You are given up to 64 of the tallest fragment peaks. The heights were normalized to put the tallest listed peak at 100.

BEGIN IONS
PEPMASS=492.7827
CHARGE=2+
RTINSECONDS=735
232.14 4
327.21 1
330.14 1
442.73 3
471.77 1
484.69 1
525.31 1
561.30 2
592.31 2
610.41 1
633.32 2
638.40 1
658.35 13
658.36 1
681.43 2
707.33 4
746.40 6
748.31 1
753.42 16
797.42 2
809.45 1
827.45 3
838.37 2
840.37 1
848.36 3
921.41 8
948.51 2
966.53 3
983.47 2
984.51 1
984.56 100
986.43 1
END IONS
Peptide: GIRPTIDGR
Conf.: near certain, 99%
Modified residues: none | Molecular formula: C41H73N15O13 | Explained intensity: 71% | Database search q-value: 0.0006 | Protein: L-fucose isomerase (fucI, B2UN39) | Position in protein: 9-17 | Observed mass: 983.551 Da | Residues the ladder does not order: G1-R3, G8-R9
Assigned peaks:
m/z 561.30: y5
m/z 658.35: y6
m/z 327.21: b3
m/z 525.31: b5
m/z 638.40: b6
m/z 753.42: b7
m/z 330.14: y3-NH3
m/z 797.42: y7-NH3
m/z 984.56: parent

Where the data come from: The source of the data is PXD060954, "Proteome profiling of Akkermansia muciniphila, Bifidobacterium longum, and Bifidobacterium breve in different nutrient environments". Sampled organism(s): Akkermansia muciniphila ATCC BAA-835. Conditions of this sample: strain: ATCC BAA-835; treatment: monoculture; medium: BHI base medium; material: cell pellet; time: 24 h. The peptides come from proteins digested with trypsin. These spectra were measured on timsTOF Pro.